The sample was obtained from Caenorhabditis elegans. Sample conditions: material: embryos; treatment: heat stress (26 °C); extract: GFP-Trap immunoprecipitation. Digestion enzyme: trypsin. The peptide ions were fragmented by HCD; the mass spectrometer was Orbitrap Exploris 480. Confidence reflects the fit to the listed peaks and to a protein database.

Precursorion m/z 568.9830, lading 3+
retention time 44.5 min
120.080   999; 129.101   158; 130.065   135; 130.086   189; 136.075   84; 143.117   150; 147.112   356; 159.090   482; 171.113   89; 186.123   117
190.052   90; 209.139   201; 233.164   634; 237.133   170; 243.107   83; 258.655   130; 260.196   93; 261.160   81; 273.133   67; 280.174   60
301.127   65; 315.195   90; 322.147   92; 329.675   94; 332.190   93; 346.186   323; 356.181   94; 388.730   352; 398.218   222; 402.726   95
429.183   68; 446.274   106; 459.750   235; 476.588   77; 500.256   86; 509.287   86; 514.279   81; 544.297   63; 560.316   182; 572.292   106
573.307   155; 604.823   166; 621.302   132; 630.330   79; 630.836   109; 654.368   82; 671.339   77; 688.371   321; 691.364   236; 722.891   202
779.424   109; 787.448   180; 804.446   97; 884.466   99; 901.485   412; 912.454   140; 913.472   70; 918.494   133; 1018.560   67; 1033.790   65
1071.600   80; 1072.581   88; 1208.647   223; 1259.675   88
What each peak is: 120.080 is imm. F | 233.164 is a2 | 159.090 is imm. W | 901.485 is y7 | 147.112 is y1 | 346.186 is b6++ | 688.371 is y5 | 691.364 is b6 | 459.750 is b8++ | 1208.647 is y10 | 398.218 is b3 | 722.891 is y12++ | 209.139 is int. HV-CO | 130.086 is y1-NH3 | 560.316 is y4 | 787.448 is y6 | 237.133 is int. HV | 604.823 is y10++ | 129.101 is y1-H2O | 573.307 is b10++ | 143.117 is int. GI-CO | 918.494 is b8 | 779.424 is y13++ | 630.836 is b11++ iso1 | 446.274 is y3 | 884.466 is y7-NH3 | 804.446 is b7 | 402.726 is b7++ | 260.196 is y2 | 171.113 is int. GI | 1259.675 is b11 | 509.287 is b9++ | 243.107 is int. QN | 654.368 is y11++ | 261.160 is b2 | 1071.600 is y9 | 630.330 is b11++ | 671.339 is y5-NH3 | 429.183 is int. QNW | 273.133 is int. NW-CO | 301.127 is int. NW
Rank 1: FLHVHGINVQNWIK (prob. 99%)
Modifications: none
Calculated monoisotopic mass: 1703.9260 Da
Mass error: +0.7 ppm
Backbone bonds with an ion: 13 of 13
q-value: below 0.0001
Protein: Pre-mRNA-splicing factor Syf1/CRNKL1-like C-terminal HAT-repeats domain-containing protein (syf-3, A9D4S6)
Protein positions: 213-226
Species: Caenorhabditis elegans